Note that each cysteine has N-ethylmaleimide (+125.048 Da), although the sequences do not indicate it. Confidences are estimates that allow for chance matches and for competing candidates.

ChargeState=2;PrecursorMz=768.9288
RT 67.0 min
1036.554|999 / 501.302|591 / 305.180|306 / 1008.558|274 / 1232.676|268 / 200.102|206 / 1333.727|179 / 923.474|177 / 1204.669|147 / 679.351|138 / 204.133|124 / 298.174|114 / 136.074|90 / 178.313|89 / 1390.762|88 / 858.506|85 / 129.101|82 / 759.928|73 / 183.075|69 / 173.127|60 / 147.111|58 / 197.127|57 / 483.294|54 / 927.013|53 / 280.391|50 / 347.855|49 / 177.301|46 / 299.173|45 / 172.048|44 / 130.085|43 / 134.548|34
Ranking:
- [Gln->pyro-Glu]-QTRPNVPFIPVTGK 90%
Mods: cyclisation to pyroglutamate on the N-terminus; Formula: C71H113N19O19; Theoretical neutral mass: 1535.8460 Da; Error: -1.9 ppm; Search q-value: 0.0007; Measured neutral mass: 1535.843 Da; Order taken from the database: Q1-V6, P7-F8, P10-V11
Fragment matches: [(147.11, "y1"), (204.13, "y2"), (305.18, "y3"), (501.30, "y5"), (858.51, "y8"), (679.35, "b6"), (923.47, "b8"), (1036.55, "b9"), (1232.68, "b11"), (1333.73, "b12"), (1390.76, "b13"), (129.10, "y1-H2O"), (130.09, "y1-NH3"), (483.29, "y5-H2O"), (1008.56, "a9"), (759.93, "prec-H2O++"), (197.13, "VP internal"), (298.17, "PVT internal")]

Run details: Species in the dataset: Yarrowia lipolytica and Rhodotorula toruloides. Experimental condition: strain: IFO0880; material: cells; method: label-free data-dependent acquisition, Orbitrap Fusion Lumos. Proteins were cut into peptides with trypsin. Peptides were fragmented with HCD.